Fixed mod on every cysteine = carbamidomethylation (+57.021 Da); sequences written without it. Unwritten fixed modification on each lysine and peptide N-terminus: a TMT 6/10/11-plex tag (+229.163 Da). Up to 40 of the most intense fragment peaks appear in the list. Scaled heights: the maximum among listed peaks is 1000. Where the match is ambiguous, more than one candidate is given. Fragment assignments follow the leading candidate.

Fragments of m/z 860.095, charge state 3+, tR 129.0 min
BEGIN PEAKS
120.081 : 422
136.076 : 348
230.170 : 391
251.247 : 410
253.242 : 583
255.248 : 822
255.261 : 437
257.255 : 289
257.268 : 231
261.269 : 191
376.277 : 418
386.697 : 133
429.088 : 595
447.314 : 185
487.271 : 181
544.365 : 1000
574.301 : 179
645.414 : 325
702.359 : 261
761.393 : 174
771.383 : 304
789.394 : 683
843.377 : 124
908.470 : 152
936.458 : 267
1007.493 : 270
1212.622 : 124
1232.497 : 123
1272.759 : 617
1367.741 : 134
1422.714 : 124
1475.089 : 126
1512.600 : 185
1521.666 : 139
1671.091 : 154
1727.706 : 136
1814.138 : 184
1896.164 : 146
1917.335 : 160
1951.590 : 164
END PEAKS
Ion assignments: Imm-F at 120.081, Imm-Y at 136.076, whole tag at 230.170, y_1 at 376.277, y_2 at 447.314, b_3 at 487.271, y_3 at 544.365, b_4 at 574.301, y_4 at 645.414, b_5 at 702.359, b_6-H2O at 771.383, b_6 at 789.394, a_7 at 908.470, b_7 at 936.458, b_8 at 1007.493
Plausible peptides:
#1 EGASQSFAQYNMDQFTPAK 99%
Modified residues: only the fixed ones | Calculated mass: 2577.2575 Da | Bond coverage: 10 of 18 | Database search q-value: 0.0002 | Protein's organism: Cyprinodon variegatus

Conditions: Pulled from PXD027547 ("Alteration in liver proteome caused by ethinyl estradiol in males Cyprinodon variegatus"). The sample comes from Cyprinodon variegatus. Liver proteins extracted in urea/thiourea/CHAPS by sonication, acetone precipitated, trypsin digested, TMT10-plex labelled, pooled, high-pH reversed-phase fractionated into 8 fractions; nanoLC (EASY-nLC) ESI-MS/MS on LTQ Orbitrap Elite. Proteolysis was carried out with trypsin. Acquired on LTQ Orbitrap Elite.